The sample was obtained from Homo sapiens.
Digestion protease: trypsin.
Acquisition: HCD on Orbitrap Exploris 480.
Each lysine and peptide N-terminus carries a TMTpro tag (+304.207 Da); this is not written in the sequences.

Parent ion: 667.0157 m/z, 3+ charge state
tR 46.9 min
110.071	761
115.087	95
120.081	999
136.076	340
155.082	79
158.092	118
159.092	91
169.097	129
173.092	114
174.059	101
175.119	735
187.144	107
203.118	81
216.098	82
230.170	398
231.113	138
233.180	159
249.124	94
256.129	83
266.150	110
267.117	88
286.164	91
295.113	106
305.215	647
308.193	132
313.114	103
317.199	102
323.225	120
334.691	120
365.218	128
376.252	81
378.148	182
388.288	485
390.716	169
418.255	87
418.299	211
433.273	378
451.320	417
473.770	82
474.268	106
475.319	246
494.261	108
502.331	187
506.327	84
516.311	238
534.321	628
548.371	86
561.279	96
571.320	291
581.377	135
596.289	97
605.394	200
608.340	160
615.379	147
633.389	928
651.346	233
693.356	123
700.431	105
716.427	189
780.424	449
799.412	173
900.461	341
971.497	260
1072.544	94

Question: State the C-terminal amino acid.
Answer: It is arginine (R).

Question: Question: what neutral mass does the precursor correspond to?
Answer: Applying (m/z − 1.00728) × 3 yields 1998.025 Da.

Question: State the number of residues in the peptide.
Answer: It has 15 residues.

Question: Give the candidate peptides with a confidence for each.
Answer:
#1 QTVM(+15.99)FTATMPPAVER: 99%

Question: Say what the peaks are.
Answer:
- 120.081: F immonium
- 155.082: int TA-H2O
- 158.092: y1-NH3+
- 169.097: int PA
- 173.092: int TA
- 175.119: y1+
- 231.113: int FT-H2O
- 249.124: int FT
- 266.150: int PPA
- 267.117: int M(+15.99)F-CO
- 286.164: y5++
- 295.113: int M(+15.99)F
- 305.215: cleaved tag
- 334.691: y6++
- 365.218: int PPAV
- 433.273: b1+
- 474.268: y4+
- 494.261: int PPAVE
- 506.327: a2+
- 516.311: b2-H2O+
- 534.321: b2+
- 571.320: y5+
- 605.394: a3+
- 615.379: b3-H2O+
- 633.389: b3+
- 651.346: y6-NH3+
- 716.427: b4-CH4SO+
- 780.424: b4+
- 799.412: y7+
- 900.461: y8+
- 971.497: y9+
- 1072.544: y10+

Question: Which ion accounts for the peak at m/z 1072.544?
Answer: m/z 1072.544 corresponds to y10+, i.e. the last 10 residues (TATMPPAVER), charge 1+.